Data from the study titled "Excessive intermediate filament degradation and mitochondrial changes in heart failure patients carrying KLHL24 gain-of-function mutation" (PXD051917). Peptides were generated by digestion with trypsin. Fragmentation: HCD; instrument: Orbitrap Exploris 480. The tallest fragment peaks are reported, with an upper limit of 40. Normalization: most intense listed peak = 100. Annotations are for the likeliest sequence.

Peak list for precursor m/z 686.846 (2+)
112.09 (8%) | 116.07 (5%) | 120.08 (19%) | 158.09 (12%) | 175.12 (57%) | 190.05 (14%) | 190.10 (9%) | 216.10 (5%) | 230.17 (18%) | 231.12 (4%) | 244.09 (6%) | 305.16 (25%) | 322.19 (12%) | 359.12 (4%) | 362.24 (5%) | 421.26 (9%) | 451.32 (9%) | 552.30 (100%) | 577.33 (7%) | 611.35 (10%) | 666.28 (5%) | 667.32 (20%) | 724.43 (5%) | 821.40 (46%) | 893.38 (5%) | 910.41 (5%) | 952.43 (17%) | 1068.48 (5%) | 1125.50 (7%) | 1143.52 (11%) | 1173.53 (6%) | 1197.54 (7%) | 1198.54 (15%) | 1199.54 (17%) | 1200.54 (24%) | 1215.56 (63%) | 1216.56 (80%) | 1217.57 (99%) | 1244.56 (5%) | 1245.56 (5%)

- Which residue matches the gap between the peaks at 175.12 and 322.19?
  Observed difference: 147.07. Matching residue: phenylalanine (F). Residue mass: 147.07.

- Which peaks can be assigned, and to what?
  y_1+ 175.12
y_2+ 322.19
y_3+ 421.26
y_4+ 552.30
y_5+ 667.32
y_7+ 910.41
b_1+ 362.24
b_3+ 577.33
b_5+ 821.40
b_6+ 952.43
y_1-NH3+ 158.09
y_2-NH3+ 305.16
y_7-NH3+ 893.38
TN internal 216.10
MV internal 231.12
NE internal 244.09
NED internal 359.12
immonium R-NH3 112.09
immonium F 120.08

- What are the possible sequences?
  (+304.21)-GTNEDMVFR, very high

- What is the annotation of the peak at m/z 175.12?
  m/z 175.12 is labelled y_1+, which refers to the last residue (R), charge 1+.

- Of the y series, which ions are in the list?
  y1, y2, y3, y4, y5 and y7.